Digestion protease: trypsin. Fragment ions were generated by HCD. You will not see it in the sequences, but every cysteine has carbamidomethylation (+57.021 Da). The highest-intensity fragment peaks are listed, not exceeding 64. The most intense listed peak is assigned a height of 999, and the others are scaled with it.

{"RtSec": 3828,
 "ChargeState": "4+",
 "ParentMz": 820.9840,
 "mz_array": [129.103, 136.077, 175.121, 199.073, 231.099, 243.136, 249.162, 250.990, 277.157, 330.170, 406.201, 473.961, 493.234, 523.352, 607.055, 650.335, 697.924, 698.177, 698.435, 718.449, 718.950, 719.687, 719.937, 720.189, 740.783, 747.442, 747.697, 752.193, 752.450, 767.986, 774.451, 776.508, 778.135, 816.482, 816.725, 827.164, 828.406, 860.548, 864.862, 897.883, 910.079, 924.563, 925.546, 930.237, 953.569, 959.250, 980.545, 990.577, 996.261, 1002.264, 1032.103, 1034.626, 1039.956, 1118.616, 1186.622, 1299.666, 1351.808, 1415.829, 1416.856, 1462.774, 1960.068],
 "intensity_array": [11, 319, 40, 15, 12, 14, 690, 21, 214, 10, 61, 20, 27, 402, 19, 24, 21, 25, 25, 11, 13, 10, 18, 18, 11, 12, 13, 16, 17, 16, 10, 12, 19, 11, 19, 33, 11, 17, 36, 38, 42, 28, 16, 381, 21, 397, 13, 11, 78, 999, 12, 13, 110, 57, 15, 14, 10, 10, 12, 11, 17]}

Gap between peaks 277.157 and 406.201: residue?
The interval measures 129.044 and matches glutamate (E), residue mass 129.043.

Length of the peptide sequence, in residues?
27 residues long.

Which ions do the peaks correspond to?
[(175.121, "y1"), (776.508, "y6"), (523.352, "y8^2+"), (718.449, "y11^2+"), (767.986, "y12^2+"), (860.548, "y14^2+"), (910.079, "y15^2+"), (607.055, "y15^3+"), (778.135, "y19^3+"), (827.164, "y20^3+"), (864.862, "y21^3+"), (897.883, "y22^3+"), (930.237, "y23^3+"), (959.250, "y24^3+"), (719.687, "y24^4+"), (1002.264, "y25^3+"), (1039.956, "y26^3+"), (277.157, "b2"), (406.201, "b3"), (493.234, "b4"), (1462.774, "b12"), (1118.616, "b19^2+"), (249.162, "a2"), (816.482, "p-H2O^4+"), (816.725, "p-NH3^4+"), (243.136, "internal-IE"), (330.170, "internal-IES"), (136.077, "immonium Y"), (718.950, "y11^2+ isotope"), (719.937, "y24^4+ isotope"), (720.189, "y24^4+ 2nd isotope")]

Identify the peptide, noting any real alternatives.
1. YIESPVLFLREDVGKVKFDIRYIVLLR (confidence 0.99)